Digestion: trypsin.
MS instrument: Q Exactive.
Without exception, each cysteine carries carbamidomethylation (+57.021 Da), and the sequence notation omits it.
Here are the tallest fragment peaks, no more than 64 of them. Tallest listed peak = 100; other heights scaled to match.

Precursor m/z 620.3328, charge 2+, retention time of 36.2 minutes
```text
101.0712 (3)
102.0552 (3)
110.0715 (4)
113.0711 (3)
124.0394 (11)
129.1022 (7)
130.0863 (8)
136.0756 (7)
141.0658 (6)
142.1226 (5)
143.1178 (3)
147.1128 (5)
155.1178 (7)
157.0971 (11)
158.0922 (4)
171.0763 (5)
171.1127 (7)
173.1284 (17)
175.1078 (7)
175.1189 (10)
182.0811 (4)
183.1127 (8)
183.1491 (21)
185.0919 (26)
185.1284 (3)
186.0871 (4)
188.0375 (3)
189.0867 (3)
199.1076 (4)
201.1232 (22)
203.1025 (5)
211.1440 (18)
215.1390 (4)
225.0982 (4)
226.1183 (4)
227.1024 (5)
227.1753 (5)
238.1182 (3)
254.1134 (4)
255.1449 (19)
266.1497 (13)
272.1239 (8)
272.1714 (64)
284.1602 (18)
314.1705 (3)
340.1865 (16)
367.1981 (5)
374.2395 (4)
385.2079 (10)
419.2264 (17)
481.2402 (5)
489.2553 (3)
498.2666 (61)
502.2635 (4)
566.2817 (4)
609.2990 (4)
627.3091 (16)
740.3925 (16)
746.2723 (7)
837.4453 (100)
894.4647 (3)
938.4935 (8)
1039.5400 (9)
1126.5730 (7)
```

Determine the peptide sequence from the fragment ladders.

The precursor sits at m/z 620.3328 with charge 2+, so the neutral mass is 1238.651 Da.

Starting from water plus a proton (19.018), the y series reads from the C-terminus:
y1 175.1189: +156.1011 = R
y2 272.1714: +97.0525 = P
y4 498.2666: +226.0952 = possibly E + P
y5 627.3091: +129.0425 = E
y6 740.3925: +113.0834 = L/I
y7 837.4453: +97.0528 = P
y8 938.4935: +101.0482 = T
y9 1039.5400: +101.0465 = T
y10 1126.5730: +87.0330 = S
Intact peptide (MH+) less the final y ion: 113.09 = L/I

That gives LSTTPLE{226.0952}PR; these steps do not settle the rest. Mass does not tell L from I, so L stands for either.

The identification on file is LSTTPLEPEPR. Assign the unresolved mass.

226.0952 = PE (calculated 226.095)
Whole peptide: calculated 1238.651 Da, measured 1238.651.

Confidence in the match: 99%
Annotation: 102.0552 = immonium E, 158.0922 = y_1-NH3, 171.0763 = int. ST-H2O, 171.1127 = int. TP-CO, 173.1284 = a_2, 175.1078 = int. TT-CO, 175.1189 = y_1, 183.1127 = b_2-H2O, 183.1491 = int. PL-CO, 185.0919 = int. TT-H2O, 189.0867 = int. ST, 199.1076 = int. TP, 201.1232 = b_2, 203.1025 = int. TT, 211.1440 = int. PL, 227.1024 = int. EP, 255.1449 = y_2-NH3, 272.1714 = y_2, 284.1602 = b_3-H2O, 340.1865 = int. PLE, 385.2079 = b_4-H2O, 419.2264 = y_7 2+, 481.2402 = y_4-NH3, 498.2666 = y_4, 566.2817 = int. PLEPE, 609.2990 = y_5-H2O, 627.3091 = y_5, 740.3925 = y_6, 837.4453 = y_7, 938.4935 = y_8, 1039.5400 = y_9, 1126.5730 = y_10